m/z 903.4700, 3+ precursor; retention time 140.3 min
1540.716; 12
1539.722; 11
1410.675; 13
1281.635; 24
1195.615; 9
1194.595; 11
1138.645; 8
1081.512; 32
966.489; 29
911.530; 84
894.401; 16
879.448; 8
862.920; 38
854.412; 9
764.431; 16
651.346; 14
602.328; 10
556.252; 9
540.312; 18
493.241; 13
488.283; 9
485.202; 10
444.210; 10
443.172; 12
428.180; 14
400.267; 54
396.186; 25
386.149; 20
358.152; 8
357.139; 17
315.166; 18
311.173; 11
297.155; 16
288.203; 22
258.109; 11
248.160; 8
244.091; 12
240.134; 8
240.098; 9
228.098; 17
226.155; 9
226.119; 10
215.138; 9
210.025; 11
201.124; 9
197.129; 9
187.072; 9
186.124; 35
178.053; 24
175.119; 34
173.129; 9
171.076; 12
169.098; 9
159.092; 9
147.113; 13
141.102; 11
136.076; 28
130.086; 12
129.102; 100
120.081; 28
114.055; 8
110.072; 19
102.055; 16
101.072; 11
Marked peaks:
175.119	y1
288.203	y2
488.283	y4
651.346	y5
764.431	y6
966.489	y8
1081.512	y9
1194.595	y10
1281.635	y11
1410.675	y12
1539.722	y13
862.920	y15²⁺
854.412	y15-NH3²⁺
297.155	GKE-H2O internal
315.166	GKE internal
444.210	GKEE internal
101.072	imm. Q
102.055	imm. E
136.076	imm. Y
1540.716	y13+i
Candidate peptides:
1. (+43.01)-QTKRNLAKGKEESLDSDLYAELR selected as M+1 (prob. 0.75)
2. (+43.01)-QTKRN(+0.98)LAKGKEESLDSDLYAELR (prob. 0.10)
From protein: Platelet basic protein (PPBP, P02775); Precursor neutral mass: 2707.388 Da (M+1 peak)

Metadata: Material from Homo sapiens was analysed. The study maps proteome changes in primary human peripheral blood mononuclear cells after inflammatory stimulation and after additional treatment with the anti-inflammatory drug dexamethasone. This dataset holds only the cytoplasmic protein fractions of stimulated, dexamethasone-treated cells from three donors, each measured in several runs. Sample details: material: peripheral blood mononuclear cells; treatment: inflammatory stimulation plus dexamethasone; extract: cytoplasmic proteins. The peptide ions were fragmented by HCD.